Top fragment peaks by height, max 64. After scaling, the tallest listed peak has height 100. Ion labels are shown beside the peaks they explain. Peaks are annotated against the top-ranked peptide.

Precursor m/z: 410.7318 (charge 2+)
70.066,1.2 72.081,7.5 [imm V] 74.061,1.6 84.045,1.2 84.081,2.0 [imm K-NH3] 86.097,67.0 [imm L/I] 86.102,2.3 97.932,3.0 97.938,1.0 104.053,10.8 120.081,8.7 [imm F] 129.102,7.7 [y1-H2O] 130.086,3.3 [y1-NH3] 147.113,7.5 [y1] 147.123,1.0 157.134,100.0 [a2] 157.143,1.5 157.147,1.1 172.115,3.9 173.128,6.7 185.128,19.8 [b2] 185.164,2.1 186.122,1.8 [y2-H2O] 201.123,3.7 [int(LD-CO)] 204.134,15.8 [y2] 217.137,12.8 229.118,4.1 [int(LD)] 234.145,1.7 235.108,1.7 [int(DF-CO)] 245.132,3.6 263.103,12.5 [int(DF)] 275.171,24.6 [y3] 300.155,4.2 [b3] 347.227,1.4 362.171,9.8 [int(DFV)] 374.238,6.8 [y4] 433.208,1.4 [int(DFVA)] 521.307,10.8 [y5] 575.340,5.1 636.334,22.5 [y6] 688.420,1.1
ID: ALDFVAGK
Estimated confidence: 0.99
Molecular formula: C38H61N9O11 | Theoretical neutral mass: 819.4491 Da | Precursor mass error: -0.0 ppm | Share of listed intensity explained: 84% | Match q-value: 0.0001 | Protein's organism: Nematostella vectensis | Measured neutral mass: 819.449 Da | Order not fixed by the main ion series: A1-L2

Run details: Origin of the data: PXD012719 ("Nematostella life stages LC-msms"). The sample analysed here came from Nematostella vectensis. The digesting enzyme was trypsin. The instrument in this experiment was Q Exactive; ions were fragmented by HCD.